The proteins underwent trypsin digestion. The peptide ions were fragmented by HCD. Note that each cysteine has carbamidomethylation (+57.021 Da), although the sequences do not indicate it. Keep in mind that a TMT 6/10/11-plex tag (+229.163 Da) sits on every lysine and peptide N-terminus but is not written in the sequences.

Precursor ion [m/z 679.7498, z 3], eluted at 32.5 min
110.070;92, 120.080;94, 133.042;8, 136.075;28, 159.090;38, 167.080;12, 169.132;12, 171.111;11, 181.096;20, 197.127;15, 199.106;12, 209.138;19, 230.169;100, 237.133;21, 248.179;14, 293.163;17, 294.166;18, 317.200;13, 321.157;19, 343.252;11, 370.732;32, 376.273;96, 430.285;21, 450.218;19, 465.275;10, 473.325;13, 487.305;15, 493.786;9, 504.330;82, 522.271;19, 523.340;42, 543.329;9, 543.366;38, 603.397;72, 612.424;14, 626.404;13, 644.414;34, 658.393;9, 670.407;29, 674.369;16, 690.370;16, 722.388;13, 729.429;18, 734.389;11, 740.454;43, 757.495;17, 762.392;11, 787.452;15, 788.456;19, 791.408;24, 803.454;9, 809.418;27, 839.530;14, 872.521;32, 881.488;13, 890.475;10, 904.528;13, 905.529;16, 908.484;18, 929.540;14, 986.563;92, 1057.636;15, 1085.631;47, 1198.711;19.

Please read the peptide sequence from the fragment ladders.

The precursor's neutral mass is 2036.228 Da, given m/z 679.7498 and charge 3+.

y series from the C-terminal end, starting value H2O + H+ (19.018):
y1 376.273: +357.255 = K(+229.16)
y2 504.330: +128.057 = Q
y3 603.397: +99.067 = V
y4 740.454: +137.057 = H
y5 839.530: +99.076 = V
What is left from the last y ion to MH+: 1197.70 = a gap, left open

b series, read from the N-terminus, starting from a proton (1.007):
b1 317.200: +316.193 = S with the terminal +229.16
b2 430.285: +113.085 = L/I
b3 543.366: +113.081 = L/I
b4 644.414: +101.048 = T
b5 757.495: +113.081 = L/I
b6 872.521: +115.026 = D
b7 929.540: +57.019 = G
b8 986.563: +57.023 = G
b9 1085.631: +99.068 = V
b10 1198.711: +113.080 = L/I

The sequence assigned to this spectrum is SIITLDGGVLVHVQK, and its computed mass is 2036.240 Da. Caveat: nothing in these steps tells L from I.

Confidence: 0.99
Marked peaks: 230.169 tag ion, 376.273 y1, 986.563 b8, 110.070 H immonium, 504.330 y2, 603.397 y3, 1085.631 b9, 740.454 y4, 543.366 b3, 644.414 b4, 872.521 b6, 370.732 y4^2, 430.285 b2, 237.133 int. VH, 209.138 int. VH-CO, 1198.711 b10, 757.495 b5, 1057.636 a9, 487.305 y2-NH3, 929.540 b7, 839.530 y5, 626.404 b4-H2O, 317.200 b1
Likely interfering peptide: YEISSVPTFLFFK, 3+, precursor 679.38. Ions: 522.271 b2, 523.340 y2, 670.407 y3, 722.388 b4, 809.418 b5, 908.484 b6